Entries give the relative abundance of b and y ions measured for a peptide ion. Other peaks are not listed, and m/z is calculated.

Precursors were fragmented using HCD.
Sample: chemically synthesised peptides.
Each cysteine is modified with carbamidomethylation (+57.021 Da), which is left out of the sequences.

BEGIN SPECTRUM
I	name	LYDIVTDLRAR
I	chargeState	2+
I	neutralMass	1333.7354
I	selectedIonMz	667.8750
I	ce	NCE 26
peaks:
moz=175.119 height=13 ann=y1
moz=246.156 height=3 ann=y2
moz=277.155 height=11 ann=b2
moz=366.212 height=2 ann=y6++
moz=392.182 height=44 ann=b3
moz=415.746 height=10 ann=y7++
moz=472.288 height=100 ann=y8++
moz=505.266 height=14 ann=b4
moz=515.341 height=72 ann=y4
moz=529.801 height=21 ann=y9++
moz=604.334 height=11 ann=b5
moz=611.333 height=12 ann=y10++
moz=630.368 height=9 ann=y5
moz=731.416 height=19 ann=y6
moz=820.409 height=18 ann=b7
moz=830.484 height=11 ann=y7
moz=943.568 height=3 ann=y8
moz=1058.595 height=10 ann=y9
moz=1089.594 height=6 ann=b9
moz=1160.631 height=8 ann=b10
END SPECTRUM

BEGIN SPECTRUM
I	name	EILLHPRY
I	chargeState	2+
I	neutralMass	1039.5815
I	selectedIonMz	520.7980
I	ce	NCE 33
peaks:
moz=182.081 height=19 ann=y1
moz=243.134 height=44 ann=b2
moz=286.651 height=28 ann=y4++
moz=338.182 height=2 ann=y2
moz=343.193 height=9 ann=y5++
moz=356.218 height=19 ann=b3
moz=399.735 height=19 ann=y6++
moz=430.261 height=8 ann=b7++
moz=435.235 height=100 ann=y3
moz=456.277 height=5 ann=y7++
moz=469.302 height=2 ann=b4
moz=572.294 height=97 ann=y4
moz=606.361 height=4 ann=b5
moz=685.378 height=64 ann=y5
moz=798.462 height=69 ann=y6
END SPECTRUM

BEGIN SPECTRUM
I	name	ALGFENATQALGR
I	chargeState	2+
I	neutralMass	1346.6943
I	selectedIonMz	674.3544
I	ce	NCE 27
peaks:
moz=175.119 height=6 ann=y1
moz=185.128 height=42 ann=b2
moz=232.140 height=60 ann=y2
moz=242.150 height=43 ann=b3
moz=345.224 height=24 ann=y3
moz=389.218 height=13 ann=b4
moz=415.728 height=2 ann=y8++
moz=416.262 height=37 ann=y4
moz=480.249 height=7 ann=y9++
moz=518.261 height=12 ann=b5
moz=544.320 height=34 ann=y5
moz=553.783 height=12 ann=y10++
moz=582.294 height=15 ann=y11++
moz=632.304 height=6 ann=b6
moz=638.836 height=16 ann=y12++
moz=645.368 height=92 ann=y6
moz=703.341 height=10 ann=b7
moz=716.405 height=49 ann=y7
moz=804.389 height=3 ann=b8
moz=830.448 height=100 ann=y8
moz=932.447 height=5 ann=b9
moz=959.490 height=96 ann=y9
moz=1003.484 height=4 ann=b10
moz=1106.559 height=16 ann=y10
moz=1116.568 height=4 ann=b11
moz=1163.580 height=85 ann=y11
END SPECTRUM

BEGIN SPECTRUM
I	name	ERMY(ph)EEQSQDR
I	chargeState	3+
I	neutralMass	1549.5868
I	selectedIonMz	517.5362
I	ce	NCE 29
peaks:
moz=175.119 height=25 ann=y1
moz=286.151 height=8 ann=b2
moz=290.146 height=20 ann=y2
moz=417.191 height=18 ann=b3
moz=418.204 height=31 ann=y3
moz=505.237 height=100 ann=y4
moz=633.295 height=23 ann=y5
moz=660.221 height=21 ann=b4
moz=789.264 height=24 ann=b5
moz=918.306 height=20 ann=b6
END SPECTRUM

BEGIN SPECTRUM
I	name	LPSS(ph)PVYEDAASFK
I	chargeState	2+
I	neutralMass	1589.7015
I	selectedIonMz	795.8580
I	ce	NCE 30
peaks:
moz=147.113 height=15 ann=y1
moz=211.144 height=21 ann=b2
moz=294.181 height=21 ann=y2
moz=298.176 height=7 ann=b3
moz=381.213 height=19 ann=y3
moz=452.250 height=11 ann=y4
moz=465.174 height=9 ann=b4
moz=523.287 height=27 ann=y5
moz=563.774 height=10 ann=y10++
moz=638.314 height=12 ann=y6
moz=661.296 height=15 ann=b6
moz=739.316 height=100 ann=y13++
moz=767.357 height=23 ann=y7
moz=930.420 height=64 ann=y8
moz=1029.489 height=13 ann=y9
moz=1068.429 height=11 ann=b9
moz=1126.542 height=83 ann=y10
moz=1380.572 height=14 ann=y12
END SPECTRUM

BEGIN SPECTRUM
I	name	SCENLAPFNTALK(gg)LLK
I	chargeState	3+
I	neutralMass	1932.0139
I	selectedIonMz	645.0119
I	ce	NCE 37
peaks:
moz=147.113 height=75 ann=y1
moz=248.070 height=100 ann=b2
moz=260.197 height=39 ann=y2
moz=373.281 height=40 ann=y3
moz=377.113 height=17 ann=b3
moz=491.155 height=50 ann=b4
moz=604.240 height=84 ann=b5
moz=615.419 height=63 ann=y4
moz=629.880 height=41 ann=y10++
moz=675.277 height=34 ann=b6
moz=728.503 height=82 ann=y5
moz=799.540 height=76 ann=y6
moz=900.588 height=59 ann=y7
moz=1014.631 height=87 ann=y8
moz=1161.699 height=45 ann=y9
moz=1258.752 height=54 ann=y10
END SPECTRUM

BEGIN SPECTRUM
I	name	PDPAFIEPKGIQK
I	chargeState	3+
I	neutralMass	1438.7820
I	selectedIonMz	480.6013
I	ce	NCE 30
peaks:
moz=147.113 height=17 ann=y1
moz=213.087 height=64 ann=b2
moz=275.171 height=6 ann=y2
moz=310.140 height=2 ann=b3
moz=335.716 height=31 ann=y6++
moz=381.177 height=10 ann=b4
moz=388.255 height=1 ann=y3
moz=400.237 height=1 ann=y7++
moz=445.277 height=16 ann=y4
moz=456.779 height=5 ann=y8++
moz=528.245 height=22 ann=b5
moz=530.313 height=27 ann=y9++
moz=565.832 height=18 ann=y10++
moz=573.372 height=7 ann=y5
moz=583.316 height=1 ann=b11++
moz=614.358 height=100 ann=y11++
moz=641.329 height=9 ann=b6
moz=670.425 height=63 ann=y6
moz=671.872 height=16 ann=y12++
moz=770.372 height=3 ann=b7
moz=799.467 height=25 ann=y7
moz=912.551 height=24 ann=y8
moz=1059.620 height=20 ann=y9
moz=1130.657 height=9 ann=y10
END SPECTRUM

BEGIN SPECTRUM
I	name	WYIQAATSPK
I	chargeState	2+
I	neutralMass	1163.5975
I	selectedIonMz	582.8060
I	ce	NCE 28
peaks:
moz=147.113 height=2 ann=y1
moz=244.166 height=14 ann=y2
moz=331.198 height=13 ann=y3
moz=350.150 height=62 ann=b2
moz=351.693 height=1 ann=y7++
moz=408.235 height=6 ann=y8++
moz=432.245 height=8 ann=y4
moz=463.234 height=8 ann=b3
moz=489.766 height=1 ann=y9++
moz=503.282 height=14 ann=y5
moz=591.293 height=2 ann=b4
moz=662.330 height=1 ann=b5
moz=702.378 height=53 ann=y7
moz=815.462 height=100 ann=y8
moz=978.525 height=30 ann=y9
END SPECTRUM

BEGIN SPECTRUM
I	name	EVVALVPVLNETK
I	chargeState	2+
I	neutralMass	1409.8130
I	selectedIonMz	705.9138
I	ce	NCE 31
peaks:
moz=147.113 height=6 ann=y1
moz=229.118 height=28 ann=b2
moz=248.160 height=2 ann=y2
moz=328.187 height=15 ann=b3
moz=377.203 height=1 ann=y3
moz=399.224 height=23 ann=b4
moz=400.729 height=3 ann=y7++
moz=491.246 height=9 ann=y4
moz=512.308 height=20 ann=b5
moz=604.330 height=9 ann=y5
moz=611.376 height=3 ann=b6
moz=703.398 height=2 ann=y6
moz=800.451 height=100 ann=y7
moz=899.520 height=28 ann=y8
moz=1012.604 height=14 ann=y9
moz=1083.641 height=18 ann=y10
moz=1182.709 height=9 ann=y11
END SPECTRUM

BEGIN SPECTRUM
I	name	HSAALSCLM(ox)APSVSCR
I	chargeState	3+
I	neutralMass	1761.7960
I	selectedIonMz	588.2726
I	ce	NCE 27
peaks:
moz=225.098 height=1 ann=b2
moz=261.129 height=2 ann=y4++
moz=335.150 height=2 ann=y2
moz=353.171 height=37 ann=y6++
moz=364.163 height=6 ann=b7++
moz=367.172 height=2 ann=b4
moz=388.690 height=7 ann=y7++
moz=420.705 height=25 ann=b8++
moz=422.182 height=7 ann=y3
moz=462.207 height=4 ann=y8++
moz=480.257 height=8 ann=b5
moz=494.223 height=28 ann=b9++
moz=518.749 height=3 ann=y9++
moz=521.250 height=4 ann=y4
moz=529.742 height=3 ann=b10++
moz=567.289 height=15 ann=b6
moz=608.282 height=9 ann=y5
moz=705.335 height=100 ann=y6
moz=727.319 height=24 ann=b7
moz=776.372 height=34 ann=y7
moz=840.403 height=25 ann=b8
moz=923.407 height=17 ann=y8
moz=987.439 height=8 ann=b9
moz=1036.491 height=3 ann=y9
moz=1058.476 height=10 ann=b10
END SPECTRUM

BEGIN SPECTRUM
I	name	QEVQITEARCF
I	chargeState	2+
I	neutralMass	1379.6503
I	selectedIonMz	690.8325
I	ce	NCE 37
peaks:
moz=166.086 height=6 ann=y1
moz=258.108 height=41 ann=b2
moz=326.117 height=21 ann=y2
moz=357.177 height=30 ann=b3
moz=482.218 height=11 ann=y3
moz=485.235 height=4 ann=b4
moz=553.255 height=63 ann=y4
moz=562.282 height=2 ann=y9++
moz=608.293 height=6 ann=b10++
moz=682.298 height=28 ann=y5
moz=699.367 height=3 ann=b6
moz=783.345 height=100 ann=y6
moz=896.429 height=70 ann=y7
moz=1024.488 height=55 ann=y8
moz=1123.556 height=47 ann=y9
moz=1252.599 height=7 ann=y10
END SPECTRUM

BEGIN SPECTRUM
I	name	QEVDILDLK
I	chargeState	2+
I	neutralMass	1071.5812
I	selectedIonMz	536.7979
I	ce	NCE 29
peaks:
moz=147.113 height=42 ann=y1
moz=258.108 height=22 ann=b2
moz=260.197 height=99 ann=y2
moz=357.177 height=7 ann=b3
moz=375.224 height=39 ann=y3
moz=408.247 height=15 ann=y7++
moz=488.308 height=61 ann=y4
moz=601.392 height=54 ann=y5
moz=716.419 height=100 ann=y6
moz=813.399 height=8 ann=b7
moz=815.487 height=65 ann=y7
moz=944.530 height=10 ann=y8
END SPECTRUM

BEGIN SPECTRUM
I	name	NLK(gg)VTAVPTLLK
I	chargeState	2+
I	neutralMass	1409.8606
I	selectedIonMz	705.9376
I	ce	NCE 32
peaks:
moz=147.113 height=15 ann=y1
moz=228.134 height=10 ann=b2
moz=260.197 height=13 ann=y2
moz=373.281 height=5 ann=y3
moz=470.272 height=58 ann=b3
moz=474.329 height=4 ann=y4
moz=569.341 height=15 ann=b4
moz=571.381 height=100 ann=y5
moz=592.374 height=22 ann=y10++
moz=648.916 height=8 ann=y11++
moz=670.450 height=14 ann=y6
moz=741.487 height=17 ann=y7
moz=840.494 height=8 ann=b7
moz=842.535 height=100 ann=y8
moz=941.603 height=89 ann=y9
moz=1183.741 height=25 ann=y10
END SPECTRUM

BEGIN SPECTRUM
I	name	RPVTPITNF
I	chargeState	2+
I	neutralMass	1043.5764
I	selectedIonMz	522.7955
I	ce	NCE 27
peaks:
moz=166.086 height=29 ann=y1
moz=254.161 height=9 ann=b2
moz=276.169 height=13 ann=b5++
moz=280.129 height=31 ann=y2
moz=332.711 height=5 ann=b6++
moz=353.230 height=6 ann=b3
moz=381.177 height=15 ann=y3
moz=383.235 height=16 ann=b7++
moz=440.256 height=7 ann=b8++
moz=454.277 height=38 ann=b4
moz=591.314 height=8 ann=y5
moz=664.414 height=100 ann=b6
moz=692.361 height=2 ann=y6
moz=765.462 height=64 ann=b7
moz=879.505 height=37 ann=b8
END SPECTRUM